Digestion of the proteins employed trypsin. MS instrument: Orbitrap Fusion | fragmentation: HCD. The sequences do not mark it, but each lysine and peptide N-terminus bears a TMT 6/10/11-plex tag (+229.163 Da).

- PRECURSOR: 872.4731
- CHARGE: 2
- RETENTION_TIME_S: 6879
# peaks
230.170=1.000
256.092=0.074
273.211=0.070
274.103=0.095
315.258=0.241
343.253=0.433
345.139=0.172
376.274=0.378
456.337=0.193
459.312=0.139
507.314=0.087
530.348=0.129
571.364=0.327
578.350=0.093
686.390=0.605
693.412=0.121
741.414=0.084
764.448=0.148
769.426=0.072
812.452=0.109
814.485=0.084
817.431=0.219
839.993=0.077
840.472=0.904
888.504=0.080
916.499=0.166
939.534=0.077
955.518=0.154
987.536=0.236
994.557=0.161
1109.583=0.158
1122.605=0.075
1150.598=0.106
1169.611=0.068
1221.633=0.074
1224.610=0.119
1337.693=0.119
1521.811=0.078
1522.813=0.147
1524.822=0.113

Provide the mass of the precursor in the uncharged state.
1742.932 Da, found by subtracting 1.00728 from the m/z and multiplying the difference by 2.

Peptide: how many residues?
Length: 11 residues.

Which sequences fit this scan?
LIDDMVAYAM(ox)K
Chance of being right: 0.90
Next best: LIDDM(ox)VAYAMK 0.05
Same sequence; the site is what is uncertain.

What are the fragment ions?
{"376.27": "y1", "343.25": "b1", "456.34": "b2", "571.36": "b3", "686.39": "b4", "817.43": "b5", "916.50": "b6", "987.54": "b7", "1150.60": "b8", "1221.63": "b9", "459.31": "y2-CH4SO", "530.35": "y3-CH4SO", "693.41": "y4-CH4SO", "764.45": "y5-CH4SO", "994.56": "y7-CH4SO", "1109.58": "y8-CH4SO", "1224.61": "y9-CH4SO", "1337.69": "y10-CH4SO", "315.26": "a1", "888.50": "a6", "1122.61": "a8", "840.47": "precursor-CH4SO^2+", "230.17": "intact tag"}

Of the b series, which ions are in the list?
b1, b2, b3, b4, b5, b6, b7, b8 and b9.

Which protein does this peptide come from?
Isocitrate dehydrogenase [NADP] (Idh, B7Z0E0), residues 311 to 321 (not unique: other genes encoding it, 1).

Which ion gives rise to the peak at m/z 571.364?
m/z 571.364 corresponds to b3, i.e. the first 3 residues (LID), charge 1+.

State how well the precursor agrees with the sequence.
A theoretical m/z of 872.4749 puts the error at -2.1 ppm.